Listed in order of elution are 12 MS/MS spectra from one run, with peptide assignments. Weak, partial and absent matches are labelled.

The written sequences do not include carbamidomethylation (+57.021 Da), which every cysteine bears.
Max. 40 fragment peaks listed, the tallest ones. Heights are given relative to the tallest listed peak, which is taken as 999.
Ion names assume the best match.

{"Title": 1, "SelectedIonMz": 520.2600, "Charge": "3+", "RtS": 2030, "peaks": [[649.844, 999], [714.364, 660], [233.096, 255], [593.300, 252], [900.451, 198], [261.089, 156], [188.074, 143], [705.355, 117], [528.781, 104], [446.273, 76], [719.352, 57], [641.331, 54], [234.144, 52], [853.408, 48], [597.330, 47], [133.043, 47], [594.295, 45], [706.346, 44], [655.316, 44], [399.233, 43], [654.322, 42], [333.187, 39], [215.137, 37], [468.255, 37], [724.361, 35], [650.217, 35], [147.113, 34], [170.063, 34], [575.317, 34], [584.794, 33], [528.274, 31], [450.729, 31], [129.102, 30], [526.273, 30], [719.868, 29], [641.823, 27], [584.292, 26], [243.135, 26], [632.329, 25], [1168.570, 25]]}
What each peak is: no ion series assigned
Putative peptide: no reliable match

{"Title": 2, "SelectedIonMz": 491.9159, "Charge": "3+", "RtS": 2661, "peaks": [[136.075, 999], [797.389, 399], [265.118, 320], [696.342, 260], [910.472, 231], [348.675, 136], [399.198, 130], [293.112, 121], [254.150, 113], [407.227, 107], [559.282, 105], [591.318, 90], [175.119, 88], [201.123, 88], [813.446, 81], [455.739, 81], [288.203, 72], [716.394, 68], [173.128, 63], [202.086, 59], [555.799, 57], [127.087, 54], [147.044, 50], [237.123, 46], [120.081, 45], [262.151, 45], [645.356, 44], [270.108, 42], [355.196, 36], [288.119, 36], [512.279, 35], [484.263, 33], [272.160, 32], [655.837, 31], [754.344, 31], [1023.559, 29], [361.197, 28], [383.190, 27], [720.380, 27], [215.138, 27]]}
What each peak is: 175.119 y1 +R, 288.203 y2 +I, 559.282 y5 +D(-h2o)SS, 696.342 y6 +H, 348.675 y6^2, 797.389 y7 +T, 399.198 y7^2, 910.472 y8 +L, 455.739 y8^2, 1023.559 y9 +I, 512.279 y9^2, 555.799 y10^2 +S, 591.318 y11^2 +A, 655.837 y12^2 +E, 293.112 b2 +YE, 265.118 a2, 173.128 internal SI-28, 201.123 internal SI, 215.138 internal LT, 254.150 internal ASI-18, 270.108 internal EAS-18, 272.160 internal ASI, 288.119 internal EAS, 136.075 imm Y
Putative peptide: YEASILTHD(-h2o)SSIR (prob. 0.30); YEASILTHDS(-h2o)SIR (prob. 0.30); YEASILTHDSS(-h2o)IR (prob. 0.30)
Species: Homo sapiens

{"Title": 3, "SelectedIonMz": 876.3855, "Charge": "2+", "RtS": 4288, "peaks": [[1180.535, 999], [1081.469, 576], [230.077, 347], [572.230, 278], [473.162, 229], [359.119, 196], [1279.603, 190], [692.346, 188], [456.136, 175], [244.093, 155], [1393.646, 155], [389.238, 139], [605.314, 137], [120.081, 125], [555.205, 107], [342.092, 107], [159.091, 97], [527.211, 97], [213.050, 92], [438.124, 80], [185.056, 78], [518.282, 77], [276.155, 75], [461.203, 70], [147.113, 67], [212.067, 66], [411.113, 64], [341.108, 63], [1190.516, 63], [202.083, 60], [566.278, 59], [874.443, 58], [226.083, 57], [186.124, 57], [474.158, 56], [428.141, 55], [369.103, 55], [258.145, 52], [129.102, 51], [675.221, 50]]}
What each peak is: 147.113 y1 +K, 276.155 y2 +E, 389.238 y3 +L, 518.282 y4 +E, 605.314 y5 +S, 692.346 y6 +S, 1081.469 y9 +N(-nh3)EY, 1180.535 y10 +V, 1279.603 y11 +V, 1393.646 y12 +N, 230.077 b2 +DN, 359.119 b3 +E, 473.162 b4 +N, 572.230 b5 +V, 129.102 y1-18, 258.145 y2-18, 212.067 b2-18, 213.050 b2-17, 341.108 b3-18, 342.092 b3-17, 456.136 b4-17, 555.205 b5-17, 202.083 a2, 226.083 internal NE-18, 244.093 internal NE
Putative peptide: DNENVVN(-nh3)EYSSELEK (prob. 0.70)

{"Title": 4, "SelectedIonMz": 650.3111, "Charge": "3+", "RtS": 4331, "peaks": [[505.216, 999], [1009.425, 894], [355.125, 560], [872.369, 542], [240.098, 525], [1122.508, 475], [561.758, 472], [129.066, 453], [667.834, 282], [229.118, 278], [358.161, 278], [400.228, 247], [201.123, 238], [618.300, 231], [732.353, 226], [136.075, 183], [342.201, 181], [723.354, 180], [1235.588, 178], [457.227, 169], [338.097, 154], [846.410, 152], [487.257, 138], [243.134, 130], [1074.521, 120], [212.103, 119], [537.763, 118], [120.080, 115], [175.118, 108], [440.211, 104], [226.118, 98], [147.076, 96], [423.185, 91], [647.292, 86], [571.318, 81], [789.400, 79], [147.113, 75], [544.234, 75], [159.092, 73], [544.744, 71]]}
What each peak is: 175.118 y1 +R, 400.228 y4 +PGA, 487.257 y5 +S, 647.292 y6 +C, 872.369 y9 +N(-nh3)GA, 1009.425 y10 +H, 505.216 y10^2, 1122.508 y11 +L, 561.758 y11^2, 1235.588 y12 +I, 618.300 y12^2, 667.834 y13^2 +V, 732.353 y14^2 +E, 846.410 y16^2 +DL, 723.354 y14-18^2, 240.098 b2-18, 355.125 b3-18, 129.066 internal GA, 201.123 internal DL-28, 226.118 internal PGA, 229.118 internal DL, 243.134 internal LE, 342.201 internal LEV, 358.161 internal DLE, 457.227 internal DLEV
Putative peptide: EQDLEVILHN(-nh3)GACSPGAR (prob. 0.70)

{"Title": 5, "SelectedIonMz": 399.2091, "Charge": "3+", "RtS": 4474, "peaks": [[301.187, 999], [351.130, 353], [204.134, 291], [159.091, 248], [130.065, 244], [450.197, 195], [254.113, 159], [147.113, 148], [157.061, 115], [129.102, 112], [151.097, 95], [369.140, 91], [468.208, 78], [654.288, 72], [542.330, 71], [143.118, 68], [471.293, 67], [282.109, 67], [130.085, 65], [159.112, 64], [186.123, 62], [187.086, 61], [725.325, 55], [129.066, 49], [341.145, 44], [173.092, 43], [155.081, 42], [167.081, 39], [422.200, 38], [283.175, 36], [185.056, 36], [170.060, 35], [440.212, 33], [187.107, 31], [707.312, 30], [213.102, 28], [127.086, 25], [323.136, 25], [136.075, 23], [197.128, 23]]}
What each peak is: 147.113 y1 +K, 204.134 y2 +G, 301.187 y3 +P, 151.097 y3^2, 471.293 y5 +AV, 542.330 y6 +A, 185.056 b2 +D(-h2o)S, 282.109 b3 +P, 369.140 b4 +S, 468.208 b5 +V, 654.288 b6 +W, 725.325 b7 +A, 129.102 y1-18, 130.085 y1-17, 186.123 y2-18, 187.107 y2-17, 283.175 y3-18, 351.130 b4-18, 450.197 b5-18, 707.312 b7-18, 157.061 a2, 254.113 a3, 341.145 a4, 440.212 a5, 127.086 internal PG-28, 155.081 internal PG, 197.128 internal VP, 159.091 imm W
Putative peptide: D(-h2o)SPSVWAAVPGK (prob. 0.30); DS(-h2o)PSVWAAVPGK (prob. 0.30); DSPS(-h2o)VWAAVPGK (prob. 0.25)
Species: Homo sapiens

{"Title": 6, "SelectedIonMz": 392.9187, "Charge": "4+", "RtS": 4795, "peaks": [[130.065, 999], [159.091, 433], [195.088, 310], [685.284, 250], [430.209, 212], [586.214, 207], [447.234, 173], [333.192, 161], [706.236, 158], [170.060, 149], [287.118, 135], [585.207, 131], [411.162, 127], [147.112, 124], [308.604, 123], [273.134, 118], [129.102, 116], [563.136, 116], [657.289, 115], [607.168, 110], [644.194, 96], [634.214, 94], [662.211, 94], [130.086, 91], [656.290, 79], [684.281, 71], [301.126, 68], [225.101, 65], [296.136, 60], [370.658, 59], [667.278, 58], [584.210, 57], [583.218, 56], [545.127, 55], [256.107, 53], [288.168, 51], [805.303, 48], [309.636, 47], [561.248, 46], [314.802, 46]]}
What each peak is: 147.112 y1 +K, 333.192 y2 +W, 447.234 y3 +N, 195.088 b2 +HG, 296.136 b3 +T, 411.162 b4 +D, 607.168 b6 +D(al)G, 706.236 b7 +V, 805.303 b8 +V, 129.102 y1-18, 130.086 y1-17, 430.209 y3-17, 561.248 y4-17, 159.091 imm W
Putative peptide: HGTDDGVVWMNWK with an aluminium ion in place of three protons (+23.958 Da) (unlocalised) (prob. 0.90)
Species: Homo sapiens

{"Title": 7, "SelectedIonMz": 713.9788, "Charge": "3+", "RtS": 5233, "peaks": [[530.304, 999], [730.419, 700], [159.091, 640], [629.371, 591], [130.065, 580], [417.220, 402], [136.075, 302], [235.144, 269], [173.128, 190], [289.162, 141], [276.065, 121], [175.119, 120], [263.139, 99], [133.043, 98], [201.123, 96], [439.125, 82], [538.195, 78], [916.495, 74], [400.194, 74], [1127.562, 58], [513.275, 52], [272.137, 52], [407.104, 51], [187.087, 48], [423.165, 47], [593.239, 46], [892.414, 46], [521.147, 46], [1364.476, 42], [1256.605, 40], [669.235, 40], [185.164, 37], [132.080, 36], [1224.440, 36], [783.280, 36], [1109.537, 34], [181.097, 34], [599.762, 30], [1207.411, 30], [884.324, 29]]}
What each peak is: 175.119 y1 +R, 289.162 y2 +N, 417.220 y3 +Q, 530.304 y4 +I, 629.371 y5 +V, 730.419 y6 +T, 916.495 y7 +W, 1127.562 y10 +N(-nh3)GG, 1256.605 y11 +E, 263.139 b2 +VY, 423.165 b3 +C, 538.195 b4 +D, 669.235 b5 +M, 783.280 b6 +N, 884.324 b7 +T, 1224.440 b11, 272.137 y2-17, 400.194 y3-17, 513.275 y4-17, 1109.537 y10-18, 1207.411 b11-17, 235.144 a2, 173.128 internal TV-28, 201.123 internal TV, 276.065 internal CD, 407.104 internal CDM, 439.125 internal YCD, 521.147 internal CDMN, 133.043 imm C(cam), 136.075 imm Y, 159.091 imm W
Putative peptide: VYCDMNTEN(-nh3)GGWTVIQNR (prob. 0.70)

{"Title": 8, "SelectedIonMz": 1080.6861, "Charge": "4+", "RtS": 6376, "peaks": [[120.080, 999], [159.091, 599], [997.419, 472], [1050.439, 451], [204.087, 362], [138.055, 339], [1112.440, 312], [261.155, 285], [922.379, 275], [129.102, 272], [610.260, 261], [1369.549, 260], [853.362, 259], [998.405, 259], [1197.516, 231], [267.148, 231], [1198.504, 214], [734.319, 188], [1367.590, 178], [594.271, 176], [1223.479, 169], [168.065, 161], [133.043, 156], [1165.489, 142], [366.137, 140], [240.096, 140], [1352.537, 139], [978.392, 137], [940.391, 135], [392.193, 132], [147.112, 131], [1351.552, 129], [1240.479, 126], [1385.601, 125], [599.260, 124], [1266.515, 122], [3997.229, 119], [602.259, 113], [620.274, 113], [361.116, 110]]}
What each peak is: 147.112 y1 +K, 261.155 y2 +N, 392.193 y3 +M, 610.260 y4 +W(diox), 853.362 y6 +GW, 940.391 y7 +S, 997.419 y8 +G, 1112.440 y9 +D, 1240.479 y10 +Q, 1369.549 y11 +E, 620.274 b5, 734.319 b6 +N, 922.379 b8 +GM, 1050.439 b9 +Q, 1197.516 b10 +F, 599.260 b10^2, 1385.601 b12 +ST, 129.102 y1-18, 1223.479 y10-17, 1351.552 y11-18, 1352.537 y11-17, 602.259 b5-18, 1266.515 b11-18, 1367.590 b12-18, 267.148 a2, 361.116 internal CAE, 120.080 imm F, 133.043 imm C(cam), 159.091 imm W
Putative peptide: FFTSHNGMQFSTWDNDNDKFEGNCAEQDGSGWW(diox)MNK (prob. 0.40)

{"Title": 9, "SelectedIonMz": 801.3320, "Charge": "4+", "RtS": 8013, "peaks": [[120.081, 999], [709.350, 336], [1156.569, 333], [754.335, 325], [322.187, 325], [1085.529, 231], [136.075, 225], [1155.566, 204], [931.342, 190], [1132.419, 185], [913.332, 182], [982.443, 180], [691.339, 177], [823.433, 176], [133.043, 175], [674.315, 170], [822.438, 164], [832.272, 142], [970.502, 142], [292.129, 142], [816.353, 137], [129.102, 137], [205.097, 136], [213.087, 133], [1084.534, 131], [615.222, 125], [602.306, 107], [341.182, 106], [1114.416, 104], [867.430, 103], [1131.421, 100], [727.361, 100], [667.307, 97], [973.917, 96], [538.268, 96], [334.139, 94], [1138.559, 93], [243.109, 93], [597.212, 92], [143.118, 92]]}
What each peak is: 322.187 y2 +FR, 538.268 y4 +TD, 667.307 y5 +E, 754.335 y6 +S, 867.430 y7 +I, 982.443 y8 +D, 973.917 y16^2, 832.272 b7, 931.342 b8 +V, 913.332 b8-18, 120.081 imm F, 133.043 imm C(cam)
Putative peptide: DDFDHDSVPDIDDICPENVDISETDFR with a sodium ion in place of a proton (+21.982 Da) (unlocalised) (prob. 0.40)

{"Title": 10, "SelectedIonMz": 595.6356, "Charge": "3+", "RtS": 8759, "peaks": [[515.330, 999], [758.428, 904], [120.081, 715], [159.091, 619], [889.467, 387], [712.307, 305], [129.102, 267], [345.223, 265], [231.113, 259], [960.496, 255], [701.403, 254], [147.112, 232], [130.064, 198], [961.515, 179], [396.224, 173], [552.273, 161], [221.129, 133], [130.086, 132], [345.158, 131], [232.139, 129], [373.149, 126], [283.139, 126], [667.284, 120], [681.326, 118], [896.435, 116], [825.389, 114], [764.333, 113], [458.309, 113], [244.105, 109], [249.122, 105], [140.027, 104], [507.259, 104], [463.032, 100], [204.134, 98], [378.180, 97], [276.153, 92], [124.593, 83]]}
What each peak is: 232.139 y2 +GR, 345.223 y3 +L, 458.309 y4 +L, 515.330 y5 +G, 701.403 y6 +W, 758.428 y7 +G, 889.467 y8 +M, 960.496 y9 +A, 552.273 b6, 712.307 b7 +C, 825.389 b8 +L, 896.435 b9 +A, 244.105 internal GW, 345.158 internal CLA, 159.091 imm W
Putative peptide: LGN(-nh3)GVQCLAMGWGLLGR (prob. 0.45); LGNGVQ(-nh3)CLAMGWGLLGR (prob. 0.25)

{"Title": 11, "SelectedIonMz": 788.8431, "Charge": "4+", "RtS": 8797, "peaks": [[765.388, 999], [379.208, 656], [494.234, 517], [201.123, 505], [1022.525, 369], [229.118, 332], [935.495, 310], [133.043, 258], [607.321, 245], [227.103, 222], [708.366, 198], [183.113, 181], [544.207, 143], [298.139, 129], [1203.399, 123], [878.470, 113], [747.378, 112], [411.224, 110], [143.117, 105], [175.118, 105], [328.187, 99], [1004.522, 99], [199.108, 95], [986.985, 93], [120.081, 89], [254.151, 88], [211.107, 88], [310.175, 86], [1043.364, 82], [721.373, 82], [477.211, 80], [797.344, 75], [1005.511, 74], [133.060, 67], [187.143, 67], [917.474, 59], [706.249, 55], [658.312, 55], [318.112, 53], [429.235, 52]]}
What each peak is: 175.118 y1 +R, 379.208 y3 +GF, 494.234 y4 +D, 607.321 y5 +L, 708.366 y6 +T, 765.388 y7 +G, 878.470 y8 +I, 935.495 y9 +G, 1022.525 y10 +S, 229.118 b2 +EV, 328.187 b3 +V, 429.235 b4 +T, 1043.364 b10, 1203.399 b11 +C, 477.211 y4-17, 747.378 y7-18, 917.474 y9-18, 1004.522 y10-18, 211.107 b2-18, 310.175 b3-18, 411.224 b4-18, 201.123 a2, 199.108 internal PE-28, 227.103 internal PE, 298.139 internal PEA, 318.112 internal AMD, 544.207 internal PEAMD, 120.081 imm F, 133.043 imm C(cam)
Putative peptide: EVVTSEDGSDCPEAMDLGTLSGIGTLDGFR and an aluminium ion in place of three protons (+23.958 Da), position not fixed by the fragments (prob. 0.40)

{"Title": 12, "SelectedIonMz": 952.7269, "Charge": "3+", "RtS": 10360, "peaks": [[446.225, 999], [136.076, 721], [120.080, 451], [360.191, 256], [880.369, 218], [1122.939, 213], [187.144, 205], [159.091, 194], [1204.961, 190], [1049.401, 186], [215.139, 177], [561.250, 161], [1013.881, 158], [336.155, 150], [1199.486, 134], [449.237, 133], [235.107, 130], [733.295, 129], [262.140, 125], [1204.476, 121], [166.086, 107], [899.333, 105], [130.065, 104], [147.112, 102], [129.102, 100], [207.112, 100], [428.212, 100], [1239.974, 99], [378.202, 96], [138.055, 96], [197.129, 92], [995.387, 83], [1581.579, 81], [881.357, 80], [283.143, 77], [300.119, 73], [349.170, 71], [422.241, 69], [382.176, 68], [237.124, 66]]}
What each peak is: 147.112 y1 +K, 262.140 y2 +D, 349.170 y3 +S, 446.225 y4 +P, 561.250 y5 +D, 733.295 y7 +GD, 880.369 y8 +F, 995.387 y9 +D, 1199.486 y11 +GF, 899.333 y17^2, 1013.881 y20^2 +GGD, 1049.401 y21^2 +A, 1122.939 y22^2 +F, 1204.476 y23^2 +Y, 1239.974 y24^2 +A, 215.139 b2 +LT, 378.202 b3 +Y, 449.237 b4 +A, 129.102 y1-18, 166.086 y3-18^2, 428.212 y4-18, 197.129 b2-18, 360.191 b3-18, 187.144 a2, 207.112 internal YA-28, 235.107 internal YA, 300.119 internal DPS, 336.155 internal TYA, 382.176 internal AYF, 120.080 imm F, 136.076 imm Y
Putative peptide: LTYAYFAGGDAGDAFDGFDFGDDPSDK with a sodium ion in place of a proton (+21.982 Da); the site is not settled (prob. 0.90)
Species: Homo sapiens

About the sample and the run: The sample originates from Homo sapiens. The study compares the secreted proteome of human bone marrow mesenchymal stromal cells with that of leukocyte- and platelet-rich fibrin, an established growth-factor therapy, in the context of wound healing and regeneration. Conditioned media from three donors per group were analysed by label-free quantitative proteomics, with an additional pooled sample per group. The proteins underwent trypsin digestion. Spectra were acquired by HCD fragmentation; the instrument was LTQ Orbitrap Elite.